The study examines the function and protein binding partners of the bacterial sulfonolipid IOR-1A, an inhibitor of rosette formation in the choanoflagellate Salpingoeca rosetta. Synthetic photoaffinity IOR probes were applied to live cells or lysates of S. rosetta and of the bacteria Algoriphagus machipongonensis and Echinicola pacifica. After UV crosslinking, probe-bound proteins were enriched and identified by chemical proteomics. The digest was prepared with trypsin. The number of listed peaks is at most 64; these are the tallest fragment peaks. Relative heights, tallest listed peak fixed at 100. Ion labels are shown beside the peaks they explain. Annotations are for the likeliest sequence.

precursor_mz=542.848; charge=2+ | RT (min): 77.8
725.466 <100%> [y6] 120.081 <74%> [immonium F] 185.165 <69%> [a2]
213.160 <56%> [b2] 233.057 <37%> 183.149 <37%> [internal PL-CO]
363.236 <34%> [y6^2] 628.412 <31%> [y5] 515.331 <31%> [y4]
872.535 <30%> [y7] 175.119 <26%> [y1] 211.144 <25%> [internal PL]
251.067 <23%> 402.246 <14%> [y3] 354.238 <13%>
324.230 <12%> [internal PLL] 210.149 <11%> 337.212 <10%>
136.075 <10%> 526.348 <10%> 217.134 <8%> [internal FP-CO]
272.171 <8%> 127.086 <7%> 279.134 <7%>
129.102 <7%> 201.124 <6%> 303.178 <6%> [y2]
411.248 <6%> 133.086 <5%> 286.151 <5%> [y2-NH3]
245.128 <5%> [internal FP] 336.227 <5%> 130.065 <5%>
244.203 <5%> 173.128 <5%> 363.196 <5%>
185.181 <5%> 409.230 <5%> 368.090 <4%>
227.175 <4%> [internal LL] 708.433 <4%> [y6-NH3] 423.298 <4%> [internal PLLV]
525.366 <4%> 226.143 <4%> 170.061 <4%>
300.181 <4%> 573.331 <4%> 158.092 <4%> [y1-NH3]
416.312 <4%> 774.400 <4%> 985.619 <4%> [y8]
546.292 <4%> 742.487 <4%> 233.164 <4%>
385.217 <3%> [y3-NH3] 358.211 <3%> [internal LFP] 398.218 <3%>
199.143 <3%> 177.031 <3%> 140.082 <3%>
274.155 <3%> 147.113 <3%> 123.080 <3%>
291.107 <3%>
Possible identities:
1. VLFPLLVQR (0.99)
Formula: C53H89N13O11
Monoisotopic mass: 1083.6805 Da
Organism: Salpingoeca rosetta
Order not fixed by the main ion series: none